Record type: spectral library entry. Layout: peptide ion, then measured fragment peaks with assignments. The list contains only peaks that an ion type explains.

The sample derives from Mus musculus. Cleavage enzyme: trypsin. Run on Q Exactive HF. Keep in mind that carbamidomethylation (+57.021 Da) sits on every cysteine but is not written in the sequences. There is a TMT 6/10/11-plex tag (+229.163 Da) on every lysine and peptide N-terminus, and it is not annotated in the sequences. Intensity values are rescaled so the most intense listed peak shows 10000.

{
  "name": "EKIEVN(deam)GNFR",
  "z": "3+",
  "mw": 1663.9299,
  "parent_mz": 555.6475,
  "Mz": [120.081, 158.093, 175.119, 230.170, 305.161, 331.218, 358.739, 359.212, 415.281, 419.203, 476.224, 479.802, 493.252, 529.336, 586.850, 591.252, 608.279, 615.361, 672.382, 707.347, 836.390, 949.473],
  "y": [4246, 1328, 4048, 10000, 1666, 868, 954, 1563, 910, 780, 631, 3898, 9026, 682, 2129, 594, 2461, 1493, 688, 982, 574, 539],
  "label": ["immonium F", "y1-NH3", "y1", "tag ion", "y2-NH3", "a1", "b2++", "b1", "b3++", "y3-NH3", "y4-NH3", "b4++", "y4", "b5++", "b6++", "y5-NH3", "y5", "b7++", "b8++", "y6", "y7", "y8"]
}
Est. probability: 0.90

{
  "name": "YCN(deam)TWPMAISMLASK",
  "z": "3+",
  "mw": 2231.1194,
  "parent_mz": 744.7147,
  "Mz": [136.076, 159.092, 201.106, 201.123, 219.080, 229.100, 230.170, 300.137, 376.276, 393.233, 463.308, 534.345, 553.264, 647.429, 668.291, 751.329, 769.338, 865.499, 927.426, 955.418, 1183.507, 1254.550],
  "y": [2747, 3879, 2343, 814, 482, 2690, 10000, 1837, 7410, 941, 6301, 6958, 878, 3139, 6815, 1917, 5152, 625, 1612, 8628, 619, 836],
  "label": ["immonium Y", "immonium W", "PM-CO internal", "IS internal", "SM internal", "PM internal", "tag ion", "PMA internal", "y1", "b1", "y2", "y3", "b2", "y4", "b3", "b4-H2O", "b4", "y6", "a5", "b5", "b7", "b8"]
}
Est. probability: 0.99